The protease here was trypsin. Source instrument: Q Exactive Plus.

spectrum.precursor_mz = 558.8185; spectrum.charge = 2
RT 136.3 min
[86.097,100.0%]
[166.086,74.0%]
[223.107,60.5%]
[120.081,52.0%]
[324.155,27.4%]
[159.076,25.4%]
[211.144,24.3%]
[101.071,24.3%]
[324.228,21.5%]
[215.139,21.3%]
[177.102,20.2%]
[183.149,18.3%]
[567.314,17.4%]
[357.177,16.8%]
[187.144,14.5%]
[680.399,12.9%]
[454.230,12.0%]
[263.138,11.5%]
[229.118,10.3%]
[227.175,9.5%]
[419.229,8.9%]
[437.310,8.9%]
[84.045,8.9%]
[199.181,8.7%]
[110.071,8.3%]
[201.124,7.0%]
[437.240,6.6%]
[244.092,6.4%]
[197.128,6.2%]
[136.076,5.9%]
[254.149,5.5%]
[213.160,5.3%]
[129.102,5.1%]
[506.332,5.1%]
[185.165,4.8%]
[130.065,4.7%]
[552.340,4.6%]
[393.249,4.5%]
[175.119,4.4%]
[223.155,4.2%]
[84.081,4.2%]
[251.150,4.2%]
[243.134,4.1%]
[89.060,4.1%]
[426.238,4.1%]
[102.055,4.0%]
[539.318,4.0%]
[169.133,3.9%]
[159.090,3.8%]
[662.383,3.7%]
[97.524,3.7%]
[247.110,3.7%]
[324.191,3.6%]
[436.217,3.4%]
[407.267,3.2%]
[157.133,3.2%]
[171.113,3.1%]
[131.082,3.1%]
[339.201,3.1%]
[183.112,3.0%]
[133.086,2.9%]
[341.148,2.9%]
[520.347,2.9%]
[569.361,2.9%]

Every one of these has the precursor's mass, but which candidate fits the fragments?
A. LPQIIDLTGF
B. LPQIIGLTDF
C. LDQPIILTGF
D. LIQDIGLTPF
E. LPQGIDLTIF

Answer: C, LDQPIILTGF. Matches (b and y ions) = 7 for A, 3 for B, 9 for C, 3 for D and 3 for E.

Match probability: 0.99
Annotated peaks:
166.086	y1
223.107	y2
324.155	y3
437.240	y4
229.118	b2
357.177	b3
454.230	b4
567.314	b5
680.399	b6
419.229	y4-H2O
436.217	b4-H2O
662.383	b6-H2O
201.124	a2
426.238	a4
539.318	a5
131.082	int(TG-CO)
159.076	int(TG)
183.149	int(PI-CO)
187.144	int(LT-CO)
197.128	int(LT-H2O)
199.181	int(II-CO)
211.144	int(PI)
215.139	int(LT)
227.175	int(II)
244.092	int(DQ)
324.228	int(PII)
339.201	int(QPI)
341.148	int(DQP)
437.310	int(PIIL)
84.045	immonium Q-NH3
86.097	immonium L/I
101.071	immonium Q
120.081	immonium F